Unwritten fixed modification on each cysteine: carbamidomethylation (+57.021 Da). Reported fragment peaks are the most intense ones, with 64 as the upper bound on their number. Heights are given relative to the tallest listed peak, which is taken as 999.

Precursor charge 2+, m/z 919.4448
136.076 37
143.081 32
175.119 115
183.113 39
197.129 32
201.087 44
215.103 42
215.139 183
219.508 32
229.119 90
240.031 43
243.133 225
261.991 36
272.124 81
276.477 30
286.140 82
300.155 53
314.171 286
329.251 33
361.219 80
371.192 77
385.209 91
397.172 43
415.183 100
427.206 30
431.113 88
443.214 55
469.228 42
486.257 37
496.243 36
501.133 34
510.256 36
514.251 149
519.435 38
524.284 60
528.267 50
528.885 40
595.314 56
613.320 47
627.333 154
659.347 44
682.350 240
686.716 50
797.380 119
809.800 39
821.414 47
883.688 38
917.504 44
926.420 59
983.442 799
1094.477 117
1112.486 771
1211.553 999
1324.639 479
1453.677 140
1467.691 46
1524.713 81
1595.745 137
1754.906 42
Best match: VE(+14.02)AAEIVEGEDSAYSVR - 0.90
Molecular formula: C78H124N20O31
Monoisotopic mass: 1836.8741 Da
Precursor error: +0.5 ppm
Intensity explained: 83%
Bonds covered: 14 of 16
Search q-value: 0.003
Protein match: Filamin-C (FLNC, Q14315)
Position in protein: 2261-2277
Species: Homo sapiens
Neutral mass: 1836.875 Da
Residues the ladder does not order: V1-E2, S15-V16
Matched peaks: 175.12 [y1], 361.22 [y3], 524.28 [y4], 595.31 [y5], 682.35 [y6], 797.38 [y7], 926.42 [y8], 983.44 [y9], 1112.49 [y10], 1211.55 [y11], 1324.64 [y12], 1453.68 [y13], 1524.71 [y14], 1595.75 [y15], 243.13 [b2], 314.17 [b3], 385.21 [b4], 514.25 [b5], 627.33 [b6], 1094.48 [y10-H2O], 496.24 [b5-H2O], 215.14 [a2], 486.26 [a5], 143.08 [internal AA], 201.09 [internal AE], 215.10 [internal E(+14.02)A], 229.12 [internal VE], 272.12 [internal AAE], 286.14 [internal E(+14.02)AA], 415.18 [internal E(+14.02)AAE], 136.08 [immonium Y]

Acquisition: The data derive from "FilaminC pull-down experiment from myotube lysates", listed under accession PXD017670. The study's record names Homo sapiens and Mus musculus. Pull-down study testing whether FILIP1 and other myotube proteins bind differently to two filamin C (FLNc) fragments. His-tagged FLNc domains 1-3 and domains 18-21 on Ni-NTA beads were used as bait in lysates of differentiated mouse C2 myotubes, with empty beads as control; one gel band per lane was analysed. Sample details: strain: C2 myotubes; material: myotube lysate pull-down eluate (gel band). The peptides come from proteins digested with trypsin. MS/MS acquired on Q Exactive. Note that fragments of known charge are reported as if singly charged.